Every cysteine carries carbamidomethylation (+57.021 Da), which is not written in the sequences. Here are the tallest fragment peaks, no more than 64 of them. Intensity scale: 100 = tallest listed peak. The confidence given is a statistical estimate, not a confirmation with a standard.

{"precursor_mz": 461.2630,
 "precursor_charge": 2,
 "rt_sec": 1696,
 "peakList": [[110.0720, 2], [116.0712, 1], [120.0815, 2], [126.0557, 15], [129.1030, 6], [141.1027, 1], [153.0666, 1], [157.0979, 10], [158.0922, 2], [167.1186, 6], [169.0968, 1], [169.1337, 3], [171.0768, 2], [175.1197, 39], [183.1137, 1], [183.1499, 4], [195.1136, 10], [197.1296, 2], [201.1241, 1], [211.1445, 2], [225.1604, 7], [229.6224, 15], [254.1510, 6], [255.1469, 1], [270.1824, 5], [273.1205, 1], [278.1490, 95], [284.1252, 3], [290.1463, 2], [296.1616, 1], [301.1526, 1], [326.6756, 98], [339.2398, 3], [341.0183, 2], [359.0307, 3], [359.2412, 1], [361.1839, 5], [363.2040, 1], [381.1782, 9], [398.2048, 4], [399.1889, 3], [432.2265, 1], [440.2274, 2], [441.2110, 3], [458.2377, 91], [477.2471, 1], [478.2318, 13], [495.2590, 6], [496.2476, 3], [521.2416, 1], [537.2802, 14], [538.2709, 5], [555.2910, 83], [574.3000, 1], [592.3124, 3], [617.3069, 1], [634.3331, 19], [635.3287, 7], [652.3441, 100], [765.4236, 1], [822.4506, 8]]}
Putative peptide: VGLPPPADR
Chance of being right: 0.99
Lower-ranked matches: none
Monoisotopic mass: 920.5080 Da
Error: +3.8 ppm
Explained intensity: 87%
Bond coverage: 8 of 8
Source protein: Nuclear valosin-containing protein-like (NVL, O15381)
Residues: 746-754
Species: Homo sapiens
Residues whose order the peaks leave open: none
Assigned peaks: 129.1030 (a2+), 141.1027 (int PA-CO), 157.0979 (b2+), 158.0922 (y1-NH3+), 167.1186 (int PP-CO), 169.0968 (int PA), 175.1197 (y1+), 183.1499 (int LP-CO), 195.1136 (int PP), 211.1445 (int LP), 229.6224 (y4++), 270.1824 (b3+), 273.1205 (y2-NH3+), 278.1490 (y5++), 284.1252 (int PAD), 290.1463 (y2+), 326.6756 (y6++), 361.1839 (y3+), 363.2040 (int PPPA), 381.1782 (int PPAD), 440.2274 (y4-H2O+), 441.2110 (y4-NH3+), 458.2377 (y4+), 478.2318 (int PPPAD), 537.2802 (y5-H2O+), 555.2910 (y5+), 634.3331 (y6-H2O+), 652.3441 (y6+), 765.4236 (y7+), 822.4506 (y8+)

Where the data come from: The sample was taken from Homo sapiens. Fragmented by HCD.